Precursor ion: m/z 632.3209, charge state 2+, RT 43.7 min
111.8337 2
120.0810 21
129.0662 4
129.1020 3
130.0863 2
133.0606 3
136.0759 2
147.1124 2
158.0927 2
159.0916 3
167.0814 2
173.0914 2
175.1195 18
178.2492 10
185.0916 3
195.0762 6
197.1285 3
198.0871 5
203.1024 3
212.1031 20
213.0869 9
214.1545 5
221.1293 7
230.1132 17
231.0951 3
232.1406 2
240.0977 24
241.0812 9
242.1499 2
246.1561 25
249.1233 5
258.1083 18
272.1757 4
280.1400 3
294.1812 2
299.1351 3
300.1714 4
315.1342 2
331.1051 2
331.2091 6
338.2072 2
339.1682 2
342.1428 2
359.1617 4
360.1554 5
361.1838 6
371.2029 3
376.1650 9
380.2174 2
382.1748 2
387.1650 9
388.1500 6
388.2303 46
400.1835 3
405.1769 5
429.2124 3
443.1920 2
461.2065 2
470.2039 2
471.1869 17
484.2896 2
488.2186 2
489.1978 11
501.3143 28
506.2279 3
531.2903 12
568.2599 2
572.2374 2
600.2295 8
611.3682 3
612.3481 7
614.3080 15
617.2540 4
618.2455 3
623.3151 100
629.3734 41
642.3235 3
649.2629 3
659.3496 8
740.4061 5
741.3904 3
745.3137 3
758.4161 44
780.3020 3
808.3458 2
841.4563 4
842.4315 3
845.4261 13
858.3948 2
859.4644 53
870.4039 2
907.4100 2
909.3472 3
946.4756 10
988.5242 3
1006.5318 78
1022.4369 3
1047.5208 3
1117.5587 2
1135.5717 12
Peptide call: QEFTEQIGGVR (confidence 0.99)
Formula: C54H86N16O19; Precursor mass error: +1.4 ppm; Share of listed intensity explained: 68%; Bonds covered: 9 of 10; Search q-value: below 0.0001; Residues whose order the peaks leave open: G9-V10
Fragment annotation: 175.1195: y1+; 331.2091: y3+; 388.2303: y4+; 501.3143: y5+; 629.3734: y6+; 758.4161: y7+; 859.4644: y8+; 1006.5318: y9+; 1135.5717: y10+; 258.1083: b2+; 405.1769: b3+; 506.2279: b4+; 158.0927: y1-NH3+; 371.2029: y4-NH3+; 484.2896: y5-NH3+; 612.3481: y6-NH3+; 740.4061: y7-H2O+; 741.3904: y7-NH3+; 841.4563: y8-H2O+; 842.4315: y8-NH3+; 988.5242: y9-H2O+; 1117.5587: y10-H2O+; 240.0977: b2-H2O+; 241.0812: b2-NH3+; 387.1650: b3-H2O+; 388.1500: b3-NH3+; 488.2186: b4-H2O+; 489.1978: b4-NH3+; 617.2540: b5-H2O+; 618.2455: b5-NH3+; 745.3137: b6-H2O+; 858.3948: b7-H2O+; 230.1132: a2+; 623.3151: precursor-H2O++; 214.1545: int(QI-CO); 221.1293: int(FT-CO); 242.1499: int(QI); 249.1233: int(FT); 120.0810: Imm-F

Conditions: The sample is from Moorella thermoacetica ATCC 39073. Sample details: strain: ATCC 39073. The digestion used trypsin. The fragmentation method was HCD, and the measurements were made on Orbitrap Fusion Lumos.